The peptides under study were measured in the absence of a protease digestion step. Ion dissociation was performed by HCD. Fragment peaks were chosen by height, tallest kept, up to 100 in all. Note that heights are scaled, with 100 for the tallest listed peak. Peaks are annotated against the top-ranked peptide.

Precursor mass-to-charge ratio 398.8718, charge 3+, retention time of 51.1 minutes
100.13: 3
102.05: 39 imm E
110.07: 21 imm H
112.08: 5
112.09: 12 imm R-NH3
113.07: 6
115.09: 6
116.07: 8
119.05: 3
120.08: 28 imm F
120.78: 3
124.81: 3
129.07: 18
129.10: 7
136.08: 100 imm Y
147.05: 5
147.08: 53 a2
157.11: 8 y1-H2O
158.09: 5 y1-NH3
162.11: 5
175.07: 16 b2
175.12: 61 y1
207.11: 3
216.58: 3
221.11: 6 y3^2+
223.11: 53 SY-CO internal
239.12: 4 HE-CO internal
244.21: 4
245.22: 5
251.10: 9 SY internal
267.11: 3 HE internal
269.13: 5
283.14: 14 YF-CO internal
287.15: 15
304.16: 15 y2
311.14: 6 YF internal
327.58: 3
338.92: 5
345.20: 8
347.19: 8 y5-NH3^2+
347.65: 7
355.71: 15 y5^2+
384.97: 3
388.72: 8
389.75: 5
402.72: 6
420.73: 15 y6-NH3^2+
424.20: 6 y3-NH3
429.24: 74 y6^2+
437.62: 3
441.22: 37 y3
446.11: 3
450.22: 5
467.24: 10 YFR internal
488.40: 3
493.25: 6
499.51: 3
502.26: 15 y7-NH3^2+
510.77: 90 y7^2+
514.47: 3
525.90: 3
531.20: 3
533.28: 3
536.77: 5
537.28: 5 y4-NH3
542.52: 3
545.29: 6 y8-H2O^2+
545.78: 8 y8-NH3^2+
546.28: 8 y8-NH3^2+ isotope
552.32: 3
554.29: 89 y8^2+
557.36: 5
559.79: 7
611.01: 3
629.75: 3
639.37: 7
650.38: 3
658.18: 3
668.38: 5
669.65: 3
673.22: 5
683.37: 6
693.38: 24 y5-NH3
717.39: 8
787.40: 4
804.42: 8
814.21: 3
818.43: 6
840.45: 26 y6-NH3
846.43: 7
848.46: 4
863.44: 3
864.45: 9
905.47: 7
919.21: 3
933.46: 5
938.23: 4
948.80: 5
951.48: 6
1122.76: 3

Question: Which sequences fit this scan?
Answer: SSYFRIHER (0.99)

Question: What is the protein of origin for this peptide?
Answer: Putative zinc finger protein 833 (ZNF833P, Q6ZTB9), residues 106 to 114; the same sequence is also encoded elsewhere (other genes: 2).